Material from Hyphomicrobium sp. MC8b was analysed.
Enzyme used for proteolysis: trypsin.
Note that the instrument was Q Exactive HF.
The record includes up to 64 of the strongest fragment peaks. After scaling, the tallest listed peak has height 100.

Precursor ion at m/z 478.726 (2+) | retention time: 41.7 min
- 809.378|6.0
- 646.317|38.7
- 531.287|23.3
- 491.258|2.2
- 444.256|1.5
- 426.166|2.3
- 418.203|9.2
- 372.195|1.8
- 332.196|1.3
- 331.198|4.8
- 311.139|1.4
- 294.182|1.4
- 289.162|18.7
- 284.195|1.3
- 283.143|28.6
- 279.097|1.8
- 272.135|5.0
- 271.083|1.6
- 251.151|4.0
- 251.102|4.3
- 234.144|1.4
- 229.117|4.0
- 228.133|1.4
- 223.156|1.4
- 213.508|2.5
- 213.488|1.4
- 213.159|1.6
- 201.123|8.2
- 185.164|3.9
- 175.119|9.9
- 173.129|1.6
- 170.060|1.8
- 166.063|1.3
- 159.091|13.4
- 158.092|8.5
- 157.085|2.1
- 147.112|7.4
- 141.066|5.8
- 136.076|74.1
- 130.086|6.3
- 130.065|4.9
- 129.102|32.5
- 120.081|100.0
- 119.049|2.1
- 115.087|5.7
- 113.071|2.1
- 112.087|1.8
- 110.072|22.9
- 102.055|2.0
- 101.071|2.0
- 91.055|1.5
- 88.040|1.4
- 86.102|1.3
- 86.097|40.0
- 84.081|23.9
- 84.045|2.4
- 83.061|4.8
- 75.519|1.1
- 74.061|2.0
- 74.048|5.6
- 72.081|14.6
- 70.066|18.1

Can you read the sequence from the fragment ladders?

For the precursor at m/z 478.726 in charge state 2+, the neutral mass is 955.437 Da.

The y ions, taken from the C-terminus, build up from water plus a proton (19.018):
y1 175.119: +156.101 = R
y? 289.162: +114.043 = perhaps N, or G + G
y? 418.203: +129.041 = E
y? 531.287: +113.084 = L/I
y? 646.317: +115.030 = D
y? 809.378: +163.061 = Y
What remains between the final y ion and the whole peptide (MH+)? 147.07 = F

b series, N-terminal end first, starting from the mass of a proton (1.007):
b2 311.139: +310.132 = a gap that could be F + Y
b3 426.166: +115.027 = D

Combined: FYDLE<114.043>R. These steps give only the mass of each gap. L = Leu or Ile.

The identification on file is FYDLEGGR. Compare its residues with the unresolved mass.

GG accounts for the 114.043 gap (calc. 114.043).
The whole peptide comes to 955.440 Da, against 955.437 measured.

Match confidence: secure, 99%
Peaks accounted for: 175.12 is y1 | 289.16 is y3 | 418.20 is y4 | 531.29 is y5 | 646.32 is y6 | 809.38 is y7 | 311.14 is b2 | 426.17 is b3 | 158.09 is y1-17 | 272.14 is y3-17 | 283.14 is a2 | 201.12 is internal DL-28 | 229.12 is internal DL | 251.10 is internal YD-28 | 279.10 is internal YD | 84.05 is immonium E-18 | 86.10 is immonium L/I | 88.04 is immonium D | 102.06 is immonium E | 112.09 is immonium R-17 | 120.08 is immonium F | 136.08 is immonium Y